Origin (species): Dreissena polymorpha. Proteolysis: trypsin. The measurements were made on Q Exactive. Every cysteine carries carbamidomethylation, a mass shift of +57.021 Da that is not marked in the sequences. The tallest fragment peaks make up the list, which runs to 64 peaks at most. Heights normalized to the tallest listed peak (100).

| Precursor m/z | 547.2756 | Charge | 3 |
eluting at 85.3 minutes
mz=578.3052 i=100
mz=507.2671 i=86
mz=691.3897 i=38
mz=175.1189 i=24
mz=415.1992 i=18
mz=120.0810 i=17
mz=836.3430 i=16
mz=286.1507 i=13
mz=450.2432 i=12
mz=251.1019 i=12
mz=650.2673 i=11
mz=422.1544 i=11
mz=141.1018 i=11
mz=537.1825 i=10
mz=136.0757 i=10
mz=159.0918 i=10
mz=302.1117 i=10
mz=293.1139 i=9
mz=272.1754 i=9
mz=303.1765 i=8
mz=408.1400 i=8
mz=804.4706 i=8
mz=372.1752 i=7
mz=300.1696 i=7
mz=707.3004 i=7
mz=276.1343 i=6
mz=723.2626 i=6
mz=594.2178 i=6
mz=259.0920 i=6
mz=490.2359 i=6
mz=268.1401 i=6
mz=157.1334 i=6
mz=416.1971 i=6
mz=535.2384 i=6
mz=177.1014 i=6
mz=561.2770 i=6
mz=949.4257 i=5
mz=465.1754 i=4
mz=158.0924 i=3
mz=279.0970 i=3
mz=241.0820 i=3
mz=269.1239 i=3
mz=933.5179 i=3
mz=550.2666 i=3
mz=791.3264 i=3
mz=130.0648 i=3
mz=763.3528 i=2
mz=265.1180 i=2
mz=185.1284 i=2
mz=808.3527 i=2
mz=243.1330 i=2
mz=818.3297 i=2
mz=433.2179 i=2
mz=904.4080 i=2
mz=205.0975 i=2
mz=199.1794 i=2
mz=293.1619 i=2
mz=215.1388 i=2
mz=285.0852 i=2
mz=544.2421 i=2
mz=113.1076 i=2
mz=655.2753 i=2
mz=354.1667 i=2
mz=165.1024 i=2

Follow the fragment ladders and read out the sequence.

Since the precursor at m/z 547.2756 has charge 3+, its neutral mass is 1638.805 Da.

y-ion series, C-terminus onward, starting at 19.018 (water plus a proton):
y1 175.1189: +156.1011 = R
y2 303.1765: +128.0576 = Q
y3 450.2432: +147.0667 = F
y4 507.2671: +57.0239 = G
y5 578.3052: +71.0381 = A
y6 691.3897: +113.0845 = L/I
y7 804.4706: +113.0809 = L/I
y8 933.5179: +129.0473 = E
Delta (MH+ - last y): 706.29 = a gap, not read here

From the N-terminus, the b series, with one proton (1.007) as its origin:
b2 300.1696: +299.1623 = a gap consistent with L/I + W
b3 415.1992: +115.0296 = D
b5 707.3004: +292.1012 = a gap consistent with E + Y
b6 836.3430: +129.0426 = E
b7 949.4257: +113.0827 = L/I

Putting the steps together: [299.1623]D[292.1012]ELLAGFQR. This is not a full sequence. Read L as L or I.

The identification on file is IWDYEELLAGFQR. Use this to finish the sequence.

IW accounts for the 299.1623 gap (calc. 299.163).
YE accounts for the 292.1012 gap (calc. 292.106).
The peptide's calculated mass is 1638.804 Da.

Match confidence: 0.99
Ions assigned: 578.3052 = y5; 507.2671 = y4; 691.3897 = y6; 175.1189 = y1; 415.1992 = b3; 120.0810 = immonium F; 836.3430 = b6; 286.1507 = y2-NH3; 450.2432 = y3; 251.1019 = internal DY-CO; 422.1544 = internal YEE; 537.1825 = internal DYEE; 136.0757 = immonium Y; 159.0918 = immonium W; 302.1117 = internal WD; 293.1139 = internal YE; 272.1754 = a2; 303.1765 = y2; 408.1400 = internal DYE; 804.4706 = y7; 372.1752 = internal EEL; 300.1696 = b2; 707.3004 = b5; 276.1343 = internal FQ; 594.2178 = internal WDYE; 259.0920 = internal EE; 490.2359 = y4-NH3; 157.1334 = internal LA-CO; 535.2384 = internal YEEL; 177.1014 = internal GF-CO; 561.2770 = y5-NH3; 949.4257 = b7; 465.1754 = internal WDY; 158.0924 = y1-NH3; 279.0970 = internal DY; 241.0820 = internal EE-H2O; 933.5179 = y8; 265.1180 = internal YE-CO; 185.1284 = internal LA; 808.3527 = a6; 243.1330 = internal EL; 818.3297 = b6-H2O; 433.2179 = y3-NH3; 205.0975 = internal GF; 215.1388 = internal EL-CO; 354.1667 = internal EEL-H2O